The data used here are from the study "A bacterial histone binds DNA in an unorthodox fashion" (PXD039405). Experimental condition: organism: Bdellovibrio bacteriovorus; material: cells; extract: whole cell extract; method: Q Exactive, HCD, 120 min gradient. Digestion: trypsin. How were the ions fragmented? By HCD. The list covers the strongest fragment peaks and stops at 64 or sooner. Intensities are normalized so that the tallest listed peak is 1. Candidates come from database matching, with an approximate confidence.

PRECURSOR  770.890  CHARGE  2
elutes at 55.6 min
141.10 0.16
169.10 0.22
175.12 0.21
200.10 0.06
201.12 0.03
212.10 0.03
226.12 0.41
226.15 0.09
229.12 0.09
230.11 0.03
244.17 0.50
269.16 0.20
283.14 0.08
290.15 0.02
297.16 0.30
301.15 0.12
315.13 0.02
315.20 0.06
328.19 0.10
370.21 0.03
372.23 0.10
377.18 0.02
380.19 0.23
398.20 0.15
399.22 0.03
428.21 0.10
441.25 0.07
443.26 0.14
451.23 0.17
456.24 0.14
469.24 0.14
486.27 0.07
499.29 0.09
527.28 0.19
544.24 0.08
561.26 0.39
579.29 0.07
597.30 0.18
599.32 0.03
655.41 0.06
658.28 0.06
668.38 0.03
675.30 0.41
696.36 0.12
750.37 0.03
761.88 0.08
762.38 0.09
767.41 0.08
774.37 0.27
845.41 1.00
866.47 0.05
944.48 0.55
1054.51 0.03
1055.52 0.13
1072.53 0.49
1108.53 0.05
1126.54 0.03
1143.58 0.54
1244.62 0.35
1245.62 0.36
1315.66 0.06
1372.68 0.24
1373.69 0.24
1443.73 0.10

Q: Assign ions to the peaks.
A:
m/z 175.12: y1 +R
m/z 290.15: y2 +D
m/z 377.18: y3 +S
m/z 561.26: y5 +PS
m/z 675.30: y6 +N
m/z 774.37: y7 +V
m/z 845.41: y8 +A
m/z 944.48: y9 +V
m/z 1072.53: y10 +Q
m/z 1143.58: y11 +A
m/z 1244.62: y12 +T
m/z 1315.66: y13 +A
m/z 1372.68: y14 +G
m/z 1443.73: y15 +A
m/z 169.10: b2 +PA
m/z 226.12: b3 +G
m/z 297.16: b4 +A
m/z 398.20: b5 +T
m/z 469.24: b6 +A
m/z 597.30: b7 +Q
m/z 696.36: b8 +V
m/z 767.41: b9 +A
m/z 866.47: b10 +V
m/z 544.24: y5-NH3
m/z 658.28: y6-NH3
m/z 1054.51: y10-H2O
m/z 1055.52: y10-NH3
m/z 1126.54: y11-NH3
m/z 380.19: b5-H2O
m/z 451.23: b6-H2O
m/z 579.29: b7-H2O
m/z 750.37: b9-NH3
m/z 141.10: a2
m/z 269.16: a4
m/z 370.21: a5
m/z 441.25: a6
m/z 668.38: a8
m/z 761.88: p-H2O++
m/z 762.38: p-NH3++
m/z 200.10: internal-AQ
m/z 212.10: internal-NP
m/z 230.11: internal-GAT
m/z 283.14: internal-TAQ-H2O
m/z 301.15: internal-TAQ
m/z 1245.62: y12 M+1
m/z 1373.69: y14 M+1

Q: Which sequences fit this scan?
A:
#1 PAGATAQVAVNPSSDR - 0.99

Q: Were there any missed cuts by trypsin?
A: Count: 0.

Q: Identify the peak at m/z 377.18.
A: The ion at m/z 377.18 is y3, corresponding to the last 3 residues (SDR), charge 1+.